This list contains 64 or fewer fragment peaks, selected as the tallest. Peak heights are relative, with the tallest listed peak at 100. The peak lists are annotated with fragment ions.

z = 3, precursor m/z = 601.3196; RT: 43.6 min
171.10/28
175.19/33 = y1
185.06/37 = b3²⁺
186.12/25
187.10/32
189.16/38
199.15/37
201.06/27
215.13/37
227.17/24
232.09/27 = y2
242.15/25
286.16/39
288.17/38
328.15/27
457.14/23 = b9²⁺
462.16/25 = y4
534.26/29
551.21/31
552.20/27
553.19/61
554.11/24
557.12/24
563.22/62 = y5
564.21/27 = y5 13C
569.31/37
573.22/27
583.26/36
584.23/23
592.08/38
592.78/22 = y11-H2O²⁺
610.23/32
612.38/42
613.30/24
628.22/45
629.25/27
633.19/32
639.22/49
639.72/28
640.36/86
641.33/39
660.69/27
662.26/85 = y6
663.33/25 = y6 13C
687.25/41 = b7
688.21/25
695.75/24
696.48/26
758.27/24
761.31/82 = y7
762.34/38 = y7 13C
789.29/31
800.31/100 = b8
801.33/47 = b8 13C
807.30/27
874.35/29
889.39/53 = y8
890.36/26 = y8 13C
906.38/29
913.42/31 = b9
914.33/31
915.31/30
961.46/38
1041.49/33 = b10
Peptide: N[+0.9840]RPSSGSLIQVVTTEGR (probable)
Mods: deamidation on N1
Molecular formula: C74H128N24O28
Calculated monoisotopic mass: 1800.9330 Da
Mass error: +2.2 ppm
Matched intensity: 36%
Taxon: Homo sapiens
Precursor neutral mass: 1800.937 Da
Stretches of unproven order: N1-P3, S4-S7, T14-E15

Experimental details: The sample under study is from Homo sapiens. Experimental condition: material: post-mortem brain tissue. Proteolytic enzyme: trypsin. Instrument: Orbitrap Fusion Lumos; fragmentation: HCD. Fragment m/z values are accurate only to about 0.5.